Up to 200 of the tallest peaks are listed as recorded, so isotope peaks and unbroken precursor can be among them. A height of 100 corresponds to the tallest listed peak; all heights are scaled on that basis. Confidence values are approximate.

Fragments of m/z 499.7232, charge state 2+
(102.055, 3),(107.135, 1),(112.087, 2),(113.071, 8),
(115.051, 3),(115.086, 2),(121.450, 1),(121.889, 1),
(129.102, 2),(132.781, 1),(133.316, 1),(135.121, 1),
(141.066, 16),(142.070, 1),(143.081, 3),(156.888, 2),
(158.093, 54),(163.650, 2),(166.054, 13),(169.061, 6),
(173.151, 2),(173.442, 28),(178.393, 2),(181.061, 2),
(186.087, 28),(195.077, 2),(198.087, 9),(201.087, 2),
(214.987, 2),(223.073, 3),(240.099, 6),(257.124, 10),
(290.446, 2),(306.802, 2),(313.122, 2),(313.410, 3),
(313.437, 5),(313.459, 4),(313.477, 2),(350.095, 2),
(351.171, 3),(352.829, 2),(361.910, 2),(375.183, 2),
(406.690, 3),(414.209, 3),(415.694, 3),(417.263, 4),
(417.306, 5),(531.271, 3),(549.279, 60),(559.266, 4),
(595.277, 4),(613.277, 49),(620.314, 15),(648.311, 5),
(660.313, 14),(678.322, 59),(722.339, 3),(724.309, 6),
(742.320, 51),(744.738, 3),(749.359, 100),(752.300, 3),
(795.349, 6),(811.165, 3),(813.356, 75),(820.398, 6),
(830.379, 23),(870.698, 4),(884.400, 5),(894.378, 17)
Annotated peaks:
166.054,y1 +M(+15.99)
313.122,y2 +F
613.277,y5 +GRS
742.320,y6 +E
813.356,y7 +A
884.400,y8 +A
186.087,b2 +NA
257.124,b3 +A
549.279,y5-64
678.322,y6-64
724.309,y6-18
749.359,y7-64
795.349,y7-18
820.398,y8-64
169.061,b2-17
240.099,b3-17
158.093,a2
115.086,internal-AA-28
143.081,internal-AA
201.087,internal-AE
414.209,internal-AEGR
102.055,E immonium
112.087,R-17 immonium
Peptide matches:
- NAAEGRSFM(+15.99), 0.99
PTMs: oxidation on M9
Calculated mass: 997.4287 Da
Precursor mass error: +3.1 ppm
Intensity explained: 70%
Cleavages seen: 6 of 8
Protein match: Dual specificity protein phosphatase 3 (DUSP3, P51452)
Location: 61-69
Observed mass: 997.432 Da
Order not shown by the fragments: G5-S7

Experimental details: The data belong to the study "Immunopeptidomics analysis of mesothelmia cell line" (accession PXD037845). The sample analysed here came from Homo sapiens. Keep in mind that nobody digested this sample with a protease before measuring it. Instrument of acquisition: Orbitrap Fusion.